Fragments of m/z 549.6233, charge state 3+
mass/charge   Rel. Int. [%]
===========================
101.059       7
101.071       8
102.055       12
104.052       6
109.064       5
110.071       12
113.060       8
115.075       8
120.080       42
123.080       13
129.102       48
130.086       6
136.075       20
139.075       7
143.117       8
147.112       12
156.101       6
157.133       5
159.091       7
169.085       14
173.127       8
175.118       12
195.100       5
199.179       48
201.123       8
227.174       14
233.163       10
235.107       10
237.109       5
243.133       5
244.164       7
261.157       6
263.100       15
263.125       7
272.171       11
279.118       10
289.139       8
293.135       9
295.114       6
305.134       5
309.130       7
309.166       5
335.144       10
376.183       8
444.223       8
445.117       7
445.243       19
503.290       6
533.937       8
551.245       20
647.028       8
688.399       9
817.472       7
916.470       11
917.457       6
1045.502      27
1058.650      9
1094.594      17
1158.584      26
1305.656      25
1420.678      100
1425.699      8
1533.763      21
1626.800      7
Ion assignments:
y1 +R	175.12
y4 +TNL	503.29
y8	1045.50
y9 +L	1158.58
y10 +F	1305.66
y11 +D	1420.68
y12 +I	1533.76
b2 +LI	227.17
a2	199.18
internal IDF	376.18
imm E	102.06
imm F	120.08
Best candidate: LIDFLEC(cam)GK(cr)TNLR
Confidence in the match: 85%
Mods: carbamidomethylation on C7 and crotonylation on K9
Formula: C73H119N19O22S
Calculated mass: 1645.8498 Da
Precursor error: -1.0 ppm
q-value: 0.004
Observed mass: 1645.848 Da
Stretches of unproven order: E6-K9, T10-L12

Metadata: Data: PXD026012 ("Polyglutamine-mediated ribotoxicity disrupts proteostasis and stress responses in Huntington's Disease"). Species listed for the study: Homo sapiens and Mus musculus. Conditions of this sample: method: HCD, Orbitrap MS/MS peak list (MaxQuant). Protease for the digest: trypsin. Charge deconvolution was applied to those fragments whose charge was readable.